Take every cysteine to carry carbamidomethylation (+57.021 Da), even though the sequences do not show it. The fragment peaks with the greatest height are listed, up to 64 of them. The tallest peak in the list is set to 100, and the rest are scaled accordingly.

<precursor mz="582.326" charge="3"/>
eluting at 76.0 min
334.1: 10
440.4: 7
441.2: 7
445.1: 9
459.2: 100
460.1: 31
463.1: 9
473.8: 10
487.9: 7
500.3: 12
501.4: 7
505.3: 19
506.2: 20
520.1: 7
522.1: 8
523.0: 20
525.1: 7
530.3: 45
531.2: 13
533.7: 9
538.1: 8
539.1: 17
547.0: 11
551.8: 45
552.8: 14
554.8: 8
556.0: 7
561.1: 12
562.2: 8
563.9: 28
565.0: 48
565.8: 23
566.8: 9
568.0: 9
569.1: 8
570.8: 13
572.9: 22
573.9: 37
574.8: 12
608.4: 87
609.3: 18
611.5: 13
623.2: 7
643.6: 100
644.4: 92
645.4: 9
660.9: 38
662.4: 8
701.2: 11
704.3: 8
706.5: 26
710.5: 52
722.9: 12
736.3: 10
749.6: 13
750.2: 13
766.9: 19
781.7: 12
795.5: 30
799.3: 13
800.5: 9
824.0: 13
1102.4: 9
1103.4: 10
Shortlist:
1) YGLPPSFLAGVLAPSQK, probability 0.90
Modifications: none | Bond coverage: 5 of 16 | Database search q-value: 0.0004 | Precursor neutral mass: 1743.956 Da | Order not shown by the fragments: Y1-L3, P4-A9, G10-V11, P14-K17
Fragment ions:
| m/z | ion |
|---|---|
| 459.2 | y4 |
| 530.3 | y5 |
| 799.3 | y8 |
| 706.5 | y14^2+ |
| 334.1 | b3 |
| 473.8 | b9^2+ |
| 1102.4 | b11 |
| 551.8 | b11^2+ |
| 608.4 | b12^2+ |
| 643.6 | y6 or b13^2+ |
| 460.1 | y4 isotope |
| 531.2 | y5 isotope |

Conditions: enzyme=trypsin. Peptides were fragmented with CID. The fragment scans are low resolution (about ±0.5 m/z).